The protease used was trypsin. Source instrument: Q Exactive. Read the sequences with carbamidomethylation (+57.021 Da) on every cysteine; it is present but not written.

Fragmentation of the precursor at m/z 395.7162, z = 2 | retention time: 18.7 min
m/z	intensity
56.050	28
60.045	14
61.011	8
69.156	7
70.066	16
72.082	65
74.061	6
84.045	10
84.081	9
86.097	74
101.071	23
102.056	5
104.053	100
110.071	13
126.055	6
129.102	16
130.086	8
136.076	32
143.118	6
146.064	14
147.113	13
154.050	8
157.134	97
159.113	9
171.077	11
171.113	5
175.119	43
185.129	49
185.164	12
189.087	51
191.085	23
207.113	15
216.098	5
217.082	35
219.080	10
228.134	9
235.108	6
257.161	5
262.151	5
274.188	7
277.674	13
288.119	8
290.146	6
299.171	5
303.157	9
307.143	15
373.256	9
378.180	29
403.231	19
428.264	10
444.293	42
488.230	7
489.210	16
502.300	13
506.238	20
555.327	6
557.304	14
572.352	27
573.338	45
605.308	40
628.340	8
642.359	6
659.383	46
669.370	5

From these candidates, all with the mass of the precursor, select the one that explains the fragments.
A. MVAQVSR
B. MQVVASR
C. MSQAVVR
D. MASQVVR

MSQAVVR, option C.

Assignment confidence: secure, 99%
Matched peaks: 60.045 [Imm-S], 72.082 [Imm-V], 84.045 [Imm-Q-NH3], 101.071 [Imm-Q], 104.053 [Imm-M], 175.119 [y1+], 191.085 [a2+], 219.080 [b2+], 257.161 [y2-NH3+], 274.188 [y2+], 299.171 [int QAV], 373.256 [y3+], 444.293 [y4+], 555.327 [y5-NH3+], 572.352 [y5+], 642.359 [y6-NH3+], 659.383 [y6+]